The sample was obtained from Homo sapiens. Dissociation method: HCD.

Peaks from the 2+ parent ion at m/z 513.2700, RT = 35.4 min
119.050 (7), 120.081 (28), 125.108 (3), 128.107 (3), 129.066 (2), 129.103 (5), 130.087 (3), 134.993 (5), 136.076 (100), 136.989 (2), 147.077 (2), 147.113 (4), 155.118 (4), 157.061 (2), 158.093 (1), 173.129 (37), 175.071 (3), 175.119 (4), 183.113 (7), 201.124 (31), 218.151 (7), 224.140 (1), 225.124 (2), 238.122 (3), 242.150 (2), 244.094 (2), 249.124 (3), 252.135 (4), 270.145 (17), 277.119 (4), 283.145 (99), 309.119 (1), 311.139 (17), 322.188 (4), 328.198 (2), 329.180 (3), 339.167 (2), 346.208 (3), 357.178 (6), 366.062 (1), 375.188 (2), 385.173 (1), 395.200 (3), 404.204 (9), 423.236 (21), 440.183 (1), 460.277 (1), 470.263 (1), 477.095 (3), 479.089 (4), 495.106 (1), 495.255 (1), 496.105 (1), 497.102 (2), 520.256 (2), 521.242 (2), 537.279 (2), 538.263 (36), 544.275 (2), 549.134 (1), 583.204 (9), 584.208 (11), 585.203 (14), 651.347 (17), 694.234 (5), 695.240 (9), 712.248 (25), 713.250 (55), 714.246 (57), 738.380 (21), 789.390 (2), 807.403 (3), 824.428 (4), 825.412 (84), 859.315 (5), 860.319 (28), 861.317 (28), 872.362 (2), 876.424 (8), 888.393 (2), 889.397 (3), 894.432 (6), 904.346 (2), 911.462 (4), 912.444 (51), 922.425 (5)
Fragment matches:
mz,ion
120.081,Imm-F
158.093,y1-NH3
173.129,a2
175.119,y1
183.113,b2-H2O
201.124,b2
270.145,b3-H2O
322.188,y2
357.178,b4-H2O
375.188,b4
404.204,y7-H2O^2
423.236,y3
470.263,b5-H2O
520.256,y4-H2O
521.242,y4-NH3
538.263,y4
651.347,y5
738.380,y6
807.403,y7-H2O
825.412,y7
894.432,y8-H2O
912.444,y8
Candidate peptides:
1) ISSSLN[Deamidated]TFR (0.99)
PTMs: deamidation on N6 | Elemental formula: C44H72N12O16 | Calculated mass: 1024.5189 Da | Precursor mass error: +6.4 ppm | Explained intensity: 39% | Bonds covered: 8 of 8 | Observed mass: 1024.525 Da | Residues whose order the peaks leave open: none